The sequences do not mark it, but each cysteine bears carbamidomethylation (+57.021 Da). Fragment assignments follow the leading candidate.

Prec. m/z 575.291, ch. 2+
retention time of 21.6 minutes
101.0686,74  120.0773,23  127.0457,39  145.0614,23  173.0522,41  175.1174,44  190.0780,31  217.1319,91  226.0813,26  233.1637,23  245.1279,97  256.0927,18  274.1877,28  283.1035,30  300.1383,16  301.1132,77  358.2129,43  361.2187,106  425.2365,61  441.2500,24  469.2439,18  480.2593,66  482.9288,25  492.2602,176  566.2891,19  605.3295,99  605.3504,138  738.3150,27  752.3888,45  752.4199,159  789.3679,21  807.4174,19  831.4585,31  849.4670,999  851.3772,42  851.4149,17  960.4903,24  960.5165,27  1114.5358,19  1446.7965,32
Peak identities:
849.47 y7
492.26 y4
752.42 y6
605.35 y5
361.22 y3
245.13 internal-PF
217.13 internal-PF-28
301.11 b3
480.26 y8-18(2+)
425.24 y7(2+)
175.12 y1
358.21 internal-PFL
831.46 y7-18
283.10 b3-18
274.19 y2
960.49 y8-17
145.06 a2
789.37 b7
566.29 precursor-18(2+)
Potential peptides:
#1 GDQPFLMSVR - 99%
Mods: none | Elemental formula: C50H80N14O15S | Calculated mass: 1148.5648 Da | Intensity explained: 77% | Cleavages seen: 7 of 9 | Neutral mass: 1148.567 Da

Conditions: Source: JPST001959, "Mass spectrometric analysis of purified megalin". The analysed material came from Rattus rattus. Conditions of this sample: extract: purified megalin with co-purified proteins. The proteins were cleaved with trypsin. MS/MS acquired on TripleTOF 5600.